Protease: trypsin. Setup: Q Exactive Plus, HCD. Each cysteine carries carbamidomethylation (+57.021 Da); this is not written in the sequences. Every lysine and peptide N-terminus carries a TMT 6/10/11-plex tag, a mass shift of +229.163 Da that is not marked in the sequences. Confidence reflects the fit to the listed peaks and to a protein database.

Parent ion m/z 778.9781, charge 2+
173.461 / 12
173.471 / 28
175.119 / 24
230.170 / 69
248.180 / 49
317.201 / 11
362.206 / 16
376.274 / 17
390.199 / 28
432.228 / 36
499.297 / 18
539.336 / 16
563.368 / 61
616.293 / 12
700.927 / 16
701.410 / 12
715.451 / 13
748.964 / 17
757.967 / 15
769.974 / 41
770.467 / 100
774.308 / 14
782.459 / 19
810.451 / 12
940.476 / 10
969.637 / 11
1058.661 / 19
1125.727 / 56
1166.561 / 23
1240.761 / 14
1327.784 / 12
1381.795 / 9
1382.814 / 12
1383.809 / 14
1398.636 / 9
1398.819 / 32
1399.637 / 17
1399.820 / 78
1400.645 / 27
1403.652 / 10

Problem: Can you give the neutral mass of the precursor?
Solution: Taking the proton mass 1.00728 off the m/z and then multiplying by 2 gives 1555.942 Da.

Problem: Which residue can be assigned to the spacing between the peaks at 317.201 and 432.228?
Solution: Spacing 115.027 -> aspartate (D), residue mass 115.027.

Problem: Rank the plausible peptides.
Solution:
1. SDGVLKPAGVR, probability 99%

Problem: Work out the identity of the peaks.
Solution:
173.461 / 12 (?)
173.471 / 28 (?)
175.119 / 24 (y1)
230.170 / 69 (tag ion)
248.180 / 49 (?)
317.201 / 11 (b1)
362.206 / 16 (?)
376.274 / 17 (?)
390.199 / 28 (?)
432.228 / 36 (b2)
499.297 / 18 (y5)
539.336 / 16 (?)
563.368 / 61 (y9 2+)
616.293 / 12 (?)
700.927 / 16 (?)
701.410 / 12 (?)
715.451 / 13 (?)
748.964 / 17 (?)
757.967 / 15 (?)
769.974 / 41 (prec-H2O 2+)
770.467 / 100 (prec-NH3 2+)
774.308 / 14 (?)
782.459 / 19 (?)
810.451 / 12 (?)
940.476 / 10 (?)
969.637 / 11 (y7)
1058.661 / 19 (b6)
1125.727 / 56 (y9)
1166.561 / 23 (?)
1240.761 / 14 (y10)
1327.784 / 12 (?)
1381.795 / 9 (?)
1382.814 / 12 (?)
1383.809 / 14 (?)
1398.636 / 9 (?)
1398.819 / 32 (?)
1399.637 / 17 (?)
1399.820 / 78 (?)
1400.645 / 27 (?)
1403.652 / 10 (?)

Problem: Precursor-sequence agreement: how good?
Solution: Calc. m/z 778.9799, error -2.3 ppm.

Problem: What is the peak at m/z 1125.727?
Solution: You are looking at y9 at m/z 1125.727, which corresponds to the last 9 residues (GVLKPAGVR), charge 1+.